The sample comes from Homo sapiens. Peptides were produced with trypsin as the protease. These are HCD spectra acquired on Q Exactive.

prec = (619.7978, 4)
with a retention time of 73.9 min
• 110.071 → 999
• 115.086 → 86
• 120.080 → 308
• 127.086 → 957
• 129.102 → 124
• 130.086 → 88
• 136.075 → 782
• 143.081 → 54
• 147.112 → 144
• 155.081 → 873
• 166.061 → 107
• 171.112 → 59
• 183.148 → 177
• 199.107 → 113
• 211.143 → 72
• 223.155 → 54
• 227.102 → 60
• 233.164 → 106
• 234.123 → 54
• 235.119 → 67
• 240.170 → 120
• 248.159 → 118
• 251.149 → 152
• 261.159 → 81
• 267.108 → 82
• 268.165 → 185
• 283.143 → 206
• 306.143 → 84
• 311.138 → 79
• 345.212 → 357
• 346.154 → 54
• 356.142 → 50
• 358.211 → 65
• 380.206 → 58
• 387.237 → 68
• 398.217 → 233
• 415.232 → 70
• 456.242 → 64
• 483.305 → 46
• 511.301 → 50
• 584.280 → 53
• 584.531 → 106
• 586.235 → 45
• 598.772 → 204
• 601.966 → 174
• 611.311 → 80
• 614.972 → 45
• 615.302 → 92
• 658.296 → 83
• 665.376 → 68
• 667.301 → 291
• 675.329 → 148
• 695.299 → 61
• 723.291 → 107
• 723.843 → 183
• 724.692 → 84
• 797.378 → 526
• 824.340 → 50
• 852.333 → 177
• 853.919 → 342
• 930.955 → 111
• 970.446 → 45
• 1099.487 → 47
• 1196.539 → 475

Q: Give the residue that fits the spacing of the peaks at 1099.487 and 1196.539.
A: Measured gap 97.052 versus residue mass 97.053: a match to proline (P).

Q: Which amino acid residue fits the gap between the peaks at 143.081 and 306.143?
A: The separation is 163.062, consistent with tyrosine (Y) at residue mass 163.063.

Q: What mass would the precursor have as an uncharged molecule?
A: Mass (neutral) 2475.162 Da, computed as (m/z − 1.00728) × 4.

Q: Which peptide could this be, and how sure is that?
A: {"AAYFYGPIFIHPEETEHEPTK": "99%"}

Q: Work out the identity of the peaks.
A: 110.071 [immonium H] | 115.086 [a2] | 120.080 [immonium F] | 127.086 [int GP-CO] | 129.102 [y1-H2O] | 130.086 [y1-NH3] | 136.075 [immonium Y] | 143.081 [b2] | 147.112 [y1] | 155.081 [int GP] | 171.112 [int PT-CO] | 183.148 [int PI-CO] | 199.107 [int PT] | 211.143 [int PI] | 223.155 [int IH-CO] | 227.102 [int PE] | 233.164 [int IF-CO] | 235.119 [int HP] | 248.159 [y2] | 251.149 [int IH] | 261.159 [int IF] | 267.108 [int EH] | 268.165 [int GPI] | 283.143 [int YF-CO] | 306.143 [b3] | 311.138 [int YF] | 345.212 [y3] | 356.142 [int PEE] | 358.211 [int PIF] | 398.217 [int FIH] | 415.232 [int GPIF] | 456.242 [y4-H2O] | 511.301 [int IFIH] | 584.280 [y19⁴⁺] | 584.531 [y19⁴⁺ M+1] | 586.235 [int PEETE] | 598.772 [y10²⁺] | 601.966 [y15³⁺] | 611.311 [y5] | 615.302 [p-H2O⁴⁺] | 658.296 [y11-H2O²⁺] | 667.301 [y11²⁺] | 675.329 [y17³⁺] | 723.291 [int PEETEH] | 723.843 [y12²⁺] | 797.378 [y13²⁺] | 853.919 [y14²⁺] | 930.955 [y16²⁺] | 970.446 [y8] | 1099.487 [y9] | 1196.539 [y10]